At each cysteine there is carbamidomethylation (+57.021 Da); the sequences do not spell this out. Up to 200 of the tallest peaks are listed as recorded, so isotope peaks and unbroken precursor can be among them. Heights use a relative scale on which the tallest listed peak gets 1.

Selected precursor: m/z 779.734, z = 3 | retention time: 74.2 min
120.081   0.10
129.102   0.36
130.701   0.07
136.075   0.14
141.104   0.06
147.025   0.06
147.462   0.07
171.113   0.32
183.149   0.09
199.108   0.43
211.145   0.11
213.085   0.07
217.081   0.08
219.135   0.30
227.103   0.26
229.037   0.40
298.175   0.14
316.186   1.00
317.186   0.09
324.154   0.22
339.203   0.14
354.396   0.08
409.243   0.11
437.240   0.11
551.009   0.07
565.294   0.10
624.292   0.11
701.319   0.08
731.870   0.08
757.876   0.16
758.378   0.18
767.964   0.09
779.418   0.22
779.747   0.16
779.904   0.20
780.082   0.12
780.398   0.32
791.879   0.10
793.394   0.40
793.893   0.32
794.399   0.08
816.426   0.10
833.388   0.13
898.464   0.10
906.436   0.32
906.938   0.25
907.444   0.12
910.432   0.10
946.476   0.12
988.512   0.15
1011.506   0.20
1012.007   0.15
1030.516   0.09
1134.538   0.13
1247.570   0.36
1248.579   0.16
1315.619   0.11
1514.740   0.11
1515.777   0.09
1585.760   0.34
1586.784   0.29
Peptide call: KKGSSEESLGEDPGLAPEPLPTV, 0.90
Mods: none
Elemental formula: C101H165N25O38
Theoretical neutral mass: 2336.1747 Da
Share of listed intensity explained: 68%
Organism: Homo sapiens
Measured neutral mass: 2336.180 Da
Residues whose order the peaks leave open: G3-S8, G10-D12, P13-G14, P17-E18, P19-L20, T22-V23
Peak annotations:
| m/z | ion |
|---|---|
| 219.135 | y2 |
| 316.186 | y3 |
| 129.102 | b2++ |
| 833.388 | b8 |
| 946.476 | b9 |
| 1247.570 | b12 |
| 624.292 | b12++ |
| 701.319 | b14++ |
| 1514.740 | b15 |
| 757.876 | b15++ |
| 1585.760 | b16 |
| 793.394 | b16++ |
| 906.436 | b18++ |
| 1011.506 | b20++ |
| 298.175 | y3-H2O |
| 171.113 | int LG |
| 183.149 | int PL-CO |
| 199.108 | int PT |
| 211.145 | int PL |
| 213.085 | int DP |
| 217.081 | int SE |
| 227.103 | int PE |
| 324.154 | int PEP |
| 339.203 | int PGLA |
| 409.243 | int PLPT |
| 437.240 | int PEPL |
| 565.294 | int PGLAPE |
| 317.186 | y3 13C |
| 758.378 | b15++ 13C |
| 793.893 | b16++ 13C |
| 794.399 | b16++ 13C2 |
| 906.938 | b18++ 13C |
| 907.444 | b18++ 13C2 |
| 1012.007 | b20++ 13C |
| 1248.579 | b12 13C |

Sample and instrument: Taxon: Homo sapiens. Enzyme used for proteolysis: Lys-N. The instrument was Orbitrap Eclipse, and the fragmentation method was HCD.